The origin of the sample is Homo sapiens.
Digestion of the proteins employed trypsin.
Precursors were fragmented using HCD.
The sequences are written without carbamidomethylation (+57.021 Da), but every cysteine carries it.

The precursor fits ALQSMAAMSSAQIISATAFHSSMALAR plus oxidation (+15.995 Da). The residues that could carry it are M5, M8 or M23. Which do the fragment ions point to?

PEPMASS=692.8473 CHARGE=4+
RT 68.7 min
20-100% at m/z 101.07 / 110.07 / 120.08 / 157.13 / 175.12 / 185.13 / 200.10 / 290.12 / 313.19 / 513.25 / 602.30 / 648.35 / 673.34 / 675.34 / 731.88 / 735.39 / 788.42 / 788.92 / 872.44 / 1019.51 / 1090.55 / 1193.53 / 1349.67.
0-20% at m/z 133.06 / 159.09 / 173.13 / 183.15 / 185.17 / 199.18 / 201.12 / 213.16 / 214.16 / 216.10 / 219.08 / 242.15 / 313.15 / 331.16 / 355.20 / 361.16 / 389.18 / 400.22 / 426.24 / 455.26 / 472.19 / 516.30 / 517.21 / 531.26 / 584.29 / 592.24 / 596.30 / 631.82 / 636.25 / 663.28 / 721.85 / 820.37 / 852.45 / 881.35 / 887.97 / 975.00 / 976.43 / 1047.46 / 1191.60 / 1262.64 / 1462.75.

It sits on M8: ALQSMAAM(ox)SSAQIISATAFHSSMALAR. With the modification on M8 there is a fit to b5+ at 531.26, b6+ at 602.30 and b7+ at 673.34; with it on M5 there is not. M8 accounts for y14++ at 731.88, y7+ at 735.39 and y8+ at 872.44, which M23 cannot do.

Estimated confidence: secure
Marked peaks: 175.12: y1+, 648.35: y6+, 735.39: y7+, 872.44: y8+, 1019.51: y9+, 1090.55: y10+, 1191.60: y11+, 596.30: y11++, 1262.64: y12+, 631.82: y12++, 1349.67: y13+, 675.34: y13++, 1462.75: y14+, 731.88: y14++, 788.42: y15++, 852.45: y16++, 887.97: y17++, 975.00: y19++, 185.13: b2+, 313.19: b3+, 400.22: b4+, 531.26: b5+, 602.30: b6+, 673.34: b7+, 820.37: b8+, 1193.53: b12+, 513.25: b5-H2O+, 584.29: b6-H2O+, 976.43: b10-H2O+, 1047.46: b11-H2O+, 157.13: a2+, 173.13: int. IS-CO, 200.10: int. AQ, 201.12: int. IS, 214.16: int. LQ-CO, 216.10: int. QS, 219.08: int. SM, 242.15: int. LQ, 290.12: int. SMA, 331.16: int. SATA, 361.16: int. SMAA, 101.07: imm Q, 110.07: imm H, 120.08: imm F, 788.92: y15++ M+1